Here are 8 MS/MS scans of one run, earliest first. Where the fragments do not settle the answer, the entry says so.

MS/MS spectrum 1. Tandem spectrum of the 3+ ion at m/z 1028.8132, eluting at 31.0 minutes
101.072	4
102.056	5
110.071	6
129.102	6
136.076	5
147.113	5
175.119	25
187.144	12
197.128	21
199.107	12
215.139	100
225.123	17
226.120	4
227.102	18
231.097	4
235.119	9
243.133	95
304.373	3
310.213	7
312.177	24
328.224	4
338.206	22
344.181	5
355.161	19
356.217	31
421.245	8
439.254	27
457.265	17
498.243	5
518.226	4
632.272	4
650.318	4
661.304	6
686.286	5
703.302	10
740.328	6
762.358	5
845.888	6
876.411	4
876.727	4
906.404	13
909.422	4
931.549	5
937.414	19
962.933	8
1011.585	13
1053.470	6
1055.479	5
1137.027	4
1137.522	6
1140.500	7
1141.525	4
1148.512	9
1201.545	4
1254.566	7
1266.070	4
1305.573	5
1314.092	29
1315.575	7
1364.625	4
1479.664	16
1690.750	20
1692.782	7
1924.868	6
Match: ELLTPEQYNAPHPNPQNSFGSTYGEHR via the M+1 peak
Match probability: 99%
Fragment assignments: a2 (215.139), b2 (243.133), b3 (356.217), y23++ (1314.092), b4-H2O (439.254), y1 (175.119), y2 (312.177), b3-H2O (338.206), y15 (1690.750), internal PEQ (355.161), internal PE (227.102), b4 (457.265), b2-H2O (225.123), y13 (1479.664), y8 (906.404), internal TP (199.107), internal PEQYNA (703.302), internal PH (235.119), y17++ (962.933), y10 (1140.500), y11 (1254.566), y9 (1053.470), imm. H (110.071), y5 (661.304), y13++ (740.328), y20++ M+1 (1137.522), y17 (1924.868), y15++ (845.888), y4 (498.243), y19++ (1055.479), imm. Y (136.076), y23-NH3++ (1305.573), a1 (102.056), y6 (762.358), y24++ (1364.625), a3 (328.224), internal PQ (226.120), y20++ (1137.027), imm. Q (101.072), y9-H2O++ (518.226)

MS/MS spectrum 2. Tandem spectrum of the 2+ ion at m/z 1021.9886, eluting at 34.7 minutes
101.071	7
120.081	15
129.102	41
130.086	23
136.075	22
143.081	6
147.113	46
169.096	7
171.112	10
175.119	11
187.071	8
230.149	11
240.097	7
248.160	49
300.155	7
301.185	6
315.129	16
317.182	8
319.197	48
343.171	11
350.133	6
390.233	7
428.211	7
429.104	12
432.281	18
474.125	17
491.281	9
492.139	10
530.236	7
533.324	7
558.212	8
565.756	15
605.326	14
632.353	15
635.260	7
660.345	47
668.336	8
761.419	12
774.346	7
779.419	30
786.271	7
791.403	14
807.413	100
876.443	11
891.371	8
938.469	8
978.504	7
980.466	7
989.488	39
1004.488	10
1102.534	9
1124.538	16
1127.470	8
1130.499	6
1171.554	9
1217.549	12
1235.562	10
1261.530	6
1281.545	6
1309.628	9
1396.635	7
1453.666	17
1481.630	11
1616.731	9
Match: RGEFGIFPM[+15.9949]DDNNTLATK via the M+1 peak
Match probability: 95%
Other candidates: RGEFGIFP[+15.9949]MDDNNTLATK via the M+1 peak, probability 5%
Positional isomers that this scan does not fully resolve.
Fragment assignments, taking the likeliest candidate: b7 (807.413), y2 (248.160), y3 (319.197), b6 (660.345), y1 (147.113), y1-H2O (129.102), parent-CH4SO++ (989.488), a7 (779.419), y1-NH3 (130.086), y4 (432.281), imm. F (120.081), a6 (632.353), y7 (761.419), y11-H2O (1217.549), y2-H2O (230.149), y8 (876.443), b3 (343.171), internal GI (171.112), y11 (1235.562), internal M[+15.9949]DDN (492.139), b10-CH4SO (1102.534), y11-CH4SO (1171.554), internal GE (187.071), b5-NH3 (530.236), y5 (533.324), b11 (1281.545), y3-H2O (301.185)

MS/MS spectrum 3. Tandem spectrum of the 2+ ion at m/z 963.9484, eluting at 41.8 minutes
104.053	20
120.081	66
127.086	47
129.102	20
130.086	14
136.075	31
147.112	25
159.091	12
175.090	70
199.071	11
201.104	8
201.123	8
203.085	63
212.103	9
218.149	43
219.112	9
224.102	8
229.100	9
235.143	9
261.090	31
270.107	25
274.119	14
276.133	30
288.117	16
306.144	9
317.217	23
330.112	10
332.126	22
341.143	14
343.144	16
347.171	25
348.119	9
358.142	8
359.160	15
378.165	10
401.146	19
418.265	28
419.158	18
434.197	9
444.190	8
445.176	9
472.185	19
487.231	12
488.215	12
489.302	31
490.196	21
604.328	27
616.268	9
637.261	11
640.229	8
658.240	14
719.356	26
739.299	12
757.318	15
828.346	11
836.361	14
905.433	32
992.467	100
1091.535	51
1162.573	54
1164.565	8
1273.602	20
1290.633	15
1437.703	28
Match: AMESAFQAVSWDDATVAK
Match probability: 75%
Fragment assignments: y9 (992.467), a2 (175.090), imm. F (120.081), b2 (203.085), y11 (1162.573), y10 (1091.535), y2 (218.149), y8 (905.433), y5 (489.302), internal ME (261.090), internal FQ (276.133), y13 (1437.703), y4 (418.265), y6 (604.328), y7 (719.356), internal ESA-H2O (270.107), y1 (147.112), internal AFQ (347.171), y3 (317.217), b3 (332.126), b5 (490.196), y1-H2O (129.102), imm. M (104.053), y12-NH3 (1273.602), b5-H2O (472.185), b4-H2O (401.146), b4 (419.158), internal ESA (288.117), y12 (1290.633), b8 (836.361), internal SW (274.119), y1-NH3 (130.086), internal VSWD (488.215), imm. W (159.091), b6 (637.261), internal MES-H2O (330.112), internal MES (348.119), internal SAF (306.144), internal AF (219.112), y2-NH3 (201.123)

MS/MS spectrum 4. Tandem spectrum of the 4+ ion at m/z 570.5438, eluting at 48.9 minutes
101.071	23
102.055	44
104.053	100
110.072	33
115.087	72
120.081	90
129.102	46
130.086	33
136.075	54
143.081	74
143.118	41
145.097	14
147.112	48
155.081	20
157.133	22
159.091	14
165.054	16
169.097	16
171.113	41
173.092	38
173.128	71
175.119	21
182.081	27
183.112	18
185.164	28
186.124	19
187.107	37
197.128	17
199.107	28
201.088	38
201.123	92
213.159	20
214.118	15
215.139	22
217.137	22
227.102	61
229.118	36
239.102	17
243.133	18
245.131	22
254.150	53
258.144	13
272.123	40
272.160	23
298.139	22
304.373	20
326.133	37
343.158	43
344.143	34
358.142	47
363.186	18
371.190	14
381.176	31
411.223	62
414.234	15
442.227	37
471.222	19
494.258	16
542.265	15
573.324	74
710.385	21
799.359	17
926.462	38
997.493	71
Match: AAE[+14.0157]GVPEMLVATVASEHPLSEK
Match probability: 30%
Fragment assignments: imm. M (104.053), b2 (143.081), y5 (573.324), a2 (115.087), y9 (997.493), internal GVP (254.150), y1 (147.112), internal PEM (358.142), y1-H2O (129.102), imm. E (102.055), b4 (343.158), internal AE[+14.0157]G (272.123), y8 (926.462), y3-H2O++ (173.092), b5 (442.227), imm. H (110.072), y1-NH3 (130.086), internal VAT (272.160), y6 (710.385), y3 (363.186), b8 (799.359), a5 (414.234), internal AE[+14.0157]GV (371.190), a3 (258.144)

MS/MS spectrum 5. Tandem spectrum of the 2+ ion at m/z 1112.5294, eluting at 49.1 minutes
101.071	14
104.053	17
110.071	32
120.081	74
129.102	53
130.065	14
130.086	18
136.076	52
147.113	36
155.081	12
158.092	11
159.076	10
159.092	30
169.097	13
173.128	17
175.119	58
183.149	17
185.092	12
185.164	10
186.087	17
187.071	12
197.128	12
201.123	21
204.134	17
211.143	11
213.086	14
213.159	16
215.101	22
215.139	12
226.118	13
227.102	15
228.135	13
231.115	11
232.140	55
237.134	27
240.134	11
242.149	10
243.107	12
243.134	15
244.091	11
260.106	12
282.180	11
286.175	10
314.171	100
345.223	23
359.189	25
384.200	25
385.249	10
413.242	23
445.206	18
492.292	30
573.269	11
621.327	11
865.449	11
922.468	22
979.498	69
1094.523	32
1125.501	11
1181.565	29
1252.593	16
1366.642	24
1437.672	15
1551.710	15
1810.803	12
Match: VDVVMQNANASN[+0.9840]GGPFEFLGR via the M+1 peak
Match probability: 90%
Fragment assignments: b3 (314.171), imm. F (120.081), y9 (979.498), y1 (175.119), y2 (232.140), y10 (1094.523), y4 (492.292), y11 (1181.565), y13 (1366.642), y3 (345.223), b4 (413.242), b2 (215.101), y8 (922.468), imm. M (104.053), internal NA (186.087), y12 (1252.593), y15 (1551.710), y14 (1437.672), imm. Q (101.071), internal MQ (260.106), y17 (1810.803), internal GP (155.081), internal QN (243.107), y5 (621.327), internal VM (231.115), y1-NH3 (158.092), y7 (865.449), a3 (286.175), internal AS (159.076)

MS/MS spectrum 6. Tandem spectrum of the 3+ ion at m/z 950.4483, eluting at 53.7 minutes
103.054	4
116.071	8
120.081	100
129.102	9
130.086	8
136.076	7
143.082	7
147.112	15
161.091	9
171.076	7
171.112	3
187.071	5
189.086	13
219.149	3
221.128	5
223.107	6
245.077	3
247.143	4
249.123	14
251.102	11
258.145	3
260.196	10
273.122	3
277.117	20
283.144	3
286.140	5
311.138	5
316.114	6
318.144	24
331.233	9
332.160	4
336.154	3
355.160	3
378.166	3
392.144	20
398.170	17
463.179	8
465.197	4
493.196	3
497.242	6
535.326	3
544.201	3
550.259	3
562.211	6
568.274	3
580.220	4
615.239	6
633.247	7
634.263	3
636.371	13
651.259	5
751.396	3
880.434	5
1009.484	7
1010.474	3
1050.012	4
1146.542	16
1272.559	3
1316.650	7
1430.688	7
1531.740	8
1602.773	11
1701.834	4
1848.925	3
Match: STFEDAVSYFVATNGLHEEDTGFAIK via the M+1 peak
Match probability: 99%
Fragment assignments: imm. F (120.081), b3-H2O (318.144), internal FED (392.144), internal FE (277.117), internal SYF (398.170), y10 (1146.542), y1 (147.112), internal TF (249.123), b2 (189.086), y6 (636.371), internal SY (251.102), y15 (1602.773), y2 (260.196), a2 (161.091), y1-H2O (129.102), y3 (331.233), internal FEDA (463.179), y14 (1531.740), y1-NH3 (130.086), b2-H2O (171.076), imm. Y (136.076), y12 (1316.650), b6-H2O (633.247), y9 (1009.484), y13 (1430.688), internal EDA (316.114), b5-H2O (562.211), internal SY-CO (223.107), internal VSYF (497.242), internal DA (187.071), internal YF (311.138), internal DAV (286.140), internal TF-CO (221.128), b6 (651.259), y8 (880.434), b5 (580.220), b4 (465.197), internal FV (247.143), y19++ (1050.012), y16 (1701.834), internal FV-CO (219.149), internal TFE (378.166), y7 (751.396), y5 (535.326), b3 (336.154), internal YF-CO (283.144), internal ED (245.077), internal AV (171.112), internal AVS (258.145), y17 (1848.925)

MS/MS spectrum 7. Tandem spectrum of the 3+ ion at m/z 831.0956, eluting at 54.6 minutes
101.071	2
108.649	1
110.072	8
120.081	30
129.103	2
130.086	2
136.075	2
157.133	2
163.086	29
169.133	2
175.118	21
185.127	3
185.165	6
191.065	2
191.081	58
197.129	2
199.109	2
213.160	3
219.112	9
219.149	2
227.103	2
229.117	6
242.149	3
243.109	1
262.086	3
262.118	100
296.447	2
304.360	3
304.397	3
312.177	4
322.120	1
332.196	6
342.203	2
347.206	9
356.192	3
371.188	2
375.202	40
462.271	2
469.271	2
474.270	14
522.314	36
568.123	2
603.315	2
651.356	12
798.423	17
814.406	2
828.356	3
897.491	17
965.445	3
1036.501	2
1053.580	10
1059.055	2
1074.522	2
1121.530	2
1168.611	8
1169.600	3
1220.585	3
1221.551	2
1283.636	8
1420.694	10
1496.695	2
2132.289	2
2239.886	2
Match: [+43.0058]-FALVELQNLHDDGVVFEPIHR
Match probability: 90%
Fragment assignments: b2 (262.118), b1 (191.081), b3 (375.202), y4 (522.314), imm. F (120.081), a1 (163.086), y1 (175.118), y6 (798.423), y7 (897.491), b4 (474.270), y5 (651.356), y9 (1053.580), y12 (1420.694), a3 (347.206), y11 (1283.636), y10 (1168.611), imm. H (110.072), internal VE (229.117), internal LV-CO (185.165), y2 (312.177), internal LQ (242.149), internal LQN (356.192), internal LV (213.160), internal AL (185.127), b5 (603.315), internal AL-CO (157.133), internal EP (227.103), internal LVE (342.203), internal EP-CO (199.109), imm. Q (101.071), internal QN (243.109)

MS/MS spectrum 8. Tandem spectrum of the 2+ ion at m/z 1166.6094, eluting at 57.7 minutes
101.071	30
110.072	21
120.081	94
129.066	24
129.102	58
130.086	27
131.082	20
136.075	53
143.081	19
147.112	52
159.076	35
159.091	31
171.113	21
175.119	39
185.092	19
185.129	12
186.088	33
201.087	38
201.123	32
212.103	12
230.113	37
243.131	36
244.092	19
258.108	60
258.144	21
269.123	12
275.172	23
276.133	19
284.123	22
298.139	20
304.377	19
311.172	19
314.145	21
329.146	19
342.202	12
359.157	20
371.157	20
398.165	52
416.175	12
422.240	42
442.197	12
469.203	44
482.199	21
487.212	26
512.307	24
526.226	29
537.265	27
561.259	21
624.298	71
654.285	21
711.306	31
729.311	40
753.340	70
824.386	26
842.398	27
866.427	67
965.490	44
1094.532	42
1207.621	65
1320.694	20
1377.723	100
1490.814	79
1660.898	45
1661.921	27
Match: SAAEGAGQGIIGLLEVIESDFQK
Match probability: 99%
Fragment assignments: y12 (1377.723), imm. F (120.081), y13 (1490.814), y5 (624.298), y6 (753.340), y7 (866.427), y10 (1207.621), internal AEG (258.108), y1-H2O (129.102), b5-H2O (398.165), y1 (147.112), y15 (1660.898), y8 (965.490), b6-H2O (469.203), y9 (1094.532), y3 (422.240), b9 (729.311), internal AE (201.087), b3 (230.113), internal LE (243.131), b2 (159.076), internal GQ (186.088), b9-H2O (711.306), imm. Q (101.071), b7-H2O (526.226), y1-NH3 (130.086), y4 (537.265), b10 (842.398), b6 (487.212), b10-H2O (824.386), internal GA (129.066), y2 (275.172), internal GAGQ (314.145), y2-NH3 (258.144), b8-H2O (654.285), internal GI (171.113), a2 (131.082), y11 (1320.694), b4 (359.157), internal FQ (276.133), internal AAEG (329.146), internal AA (143.081), b3-H2O (212.103), b5 (416.175), internal LEV (342.202)

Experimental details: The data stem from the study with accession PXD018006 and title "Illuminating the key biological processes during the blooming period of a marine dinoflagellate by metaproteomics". The sample originates from Prorocentrum donghaiense. Sample details: material: cells (field phytoplankton); setting: coastal sea, dinoflagellate bloom area; extract: tryptic peptides, high-pH reversed-phase fraction. Proteins were cut into peptides with trypsin. Fragmentation: HCD; instrument: Q Exactive HF.